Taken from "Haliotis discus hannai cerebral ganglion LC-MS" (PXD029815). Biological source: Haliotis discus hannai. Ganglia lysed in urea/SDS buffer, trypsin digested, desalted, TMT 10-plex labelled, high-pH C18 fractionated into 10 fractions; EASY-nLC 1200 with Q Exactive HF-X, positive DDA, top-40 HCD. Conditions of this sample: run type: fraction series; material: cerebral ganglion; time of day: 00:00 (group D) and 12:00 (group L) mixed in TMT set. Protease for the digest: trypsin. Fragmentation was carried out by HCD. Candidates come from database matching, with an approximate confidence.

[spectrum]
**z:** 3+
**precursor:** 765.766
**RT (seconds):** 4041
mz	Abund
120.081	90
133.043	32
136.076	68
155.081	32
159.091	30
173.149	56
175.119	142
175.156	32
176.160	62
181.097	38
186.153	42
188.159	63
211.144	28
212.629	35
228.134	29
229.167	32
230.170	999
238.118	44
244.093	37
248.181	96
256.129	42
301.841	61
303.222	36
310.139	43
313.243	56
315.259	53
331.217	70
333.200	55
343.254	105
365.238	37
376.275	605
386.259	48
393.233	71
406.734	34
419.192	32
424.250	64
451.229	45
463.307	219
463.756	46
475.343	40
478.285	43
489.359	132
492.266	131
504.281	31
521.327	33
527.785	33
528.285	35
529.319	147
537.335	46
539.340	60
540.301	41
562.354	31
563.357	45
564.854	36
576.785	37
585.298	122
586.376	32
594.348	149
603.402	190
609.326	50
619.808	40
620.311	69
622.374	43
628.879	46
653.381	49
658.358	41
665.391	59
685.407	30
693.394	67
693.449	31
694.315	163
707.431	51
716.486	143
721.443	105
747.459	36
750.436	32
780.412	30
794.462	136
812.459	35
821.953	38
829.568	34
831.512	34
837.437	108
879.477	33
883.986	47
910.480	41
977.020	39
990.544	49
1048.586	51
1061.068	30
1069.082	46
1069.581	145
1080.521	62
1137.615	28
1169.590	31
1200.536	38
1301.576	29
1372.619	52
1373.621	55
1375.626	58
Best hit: [+229.1629]-LADELK[+229.1629]QEQENYK[+229.1629]
Conf.: firm
Alternatives: none
Share of listed intensity explained: 32%
Cleavages seen: 9 of 12
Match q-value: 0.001
Explained peaks: 136.076 Imm-Y | 230.170 tag ion | 315.259 a1 | 343.254 b1 | 376.275 y1 | 521.327 y2-18 | 529.319 b3 | 539.340 y2 | 564.854 b6^2 | 628.879 b7^2 | 653.381 y3 | 658.358 b4 | 821.953 b10^2 | 883.986 y10^2 | 910.480 y5 | 977.020 y12^2